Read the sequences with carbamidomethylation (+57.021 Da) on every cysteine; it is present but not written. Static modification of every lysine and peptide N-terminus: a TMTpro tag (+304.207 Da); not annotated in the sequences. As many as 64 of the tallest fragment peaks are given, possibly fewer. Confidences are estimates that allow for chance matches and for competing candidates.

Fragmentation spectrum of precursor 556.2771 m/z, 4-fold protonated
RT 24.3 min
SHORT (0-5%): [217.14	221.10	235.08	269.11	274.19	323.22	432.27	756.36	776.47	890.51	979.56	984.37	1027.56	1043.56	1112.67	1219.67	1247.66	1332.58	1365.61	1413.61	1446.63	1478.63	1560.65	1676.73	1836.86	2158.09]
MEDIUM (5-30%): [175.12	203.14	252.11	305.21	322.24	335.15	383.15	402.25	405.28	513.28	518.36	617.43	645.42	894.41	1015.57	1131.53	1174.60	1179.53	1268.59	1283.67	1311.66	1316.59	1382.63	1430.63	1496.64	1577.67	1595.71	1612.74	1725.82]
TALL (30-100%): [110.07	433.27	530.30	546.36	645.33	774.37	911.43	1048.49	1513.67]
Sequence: QLVM[Oxidation]NHMHHEDQQVR, 65%; else QLVMNHM[Oxidation]HHEDQQVR, 25%; else QLVMNH[Oxidation]MHHEDQQVR, 5%
Taxon: Rattus norvegicus
Precursor neutral mass: 2221.079 Da
Fragment ions for the first candidate: 110.07 = immonium H; 175.12 = y(1); 252.11 = int. NH; 269.11 = int. HM; 274.19 = y(2); 305.21 = intact tag; 383.15 = int. NHM; 402.25 = y(3); 405.28 = a(1); 433.27 = b(1); 513.28 = y(4)-17; 518.36 = a(2); 530.30 = y(4); 546.36 = b(2); 617.43 = a(3); 645.33 = y(5); 645.42 = b(3); 756.36 = y(6)-18; 774.37 = y(6); 894.41 = y(7)-17; 911.43 = y(7); 979.56 = b(6)-64; 1015.57 = a(6); 1043.56 = b(6); 1048.49 = y(8); 1174.60 = b(7); 1179.53 = y(9); 1247.66 = b(8)-64; 1283.67 = a(8); 1311.66 = b(8); 1316.59 = y(10); 1413.61 = y(11)-17; 1430.63 = y(11); 1513.67 = y(12)-64; 1560.65 = y(12)-17; 1577.67 = y(12); 1612.74 = y(13)-64; 1676.73 = y(13); 1725.82 = y(14)-64

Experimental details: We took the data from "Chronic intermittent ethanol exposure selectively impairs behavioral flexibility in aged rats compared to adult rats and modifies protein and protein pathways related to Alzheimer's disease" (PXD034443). The sample originates from Rattus norvegicus. Digestion was done with trypsin. The mass spectrometer used for acquisition was Q Exactive HF.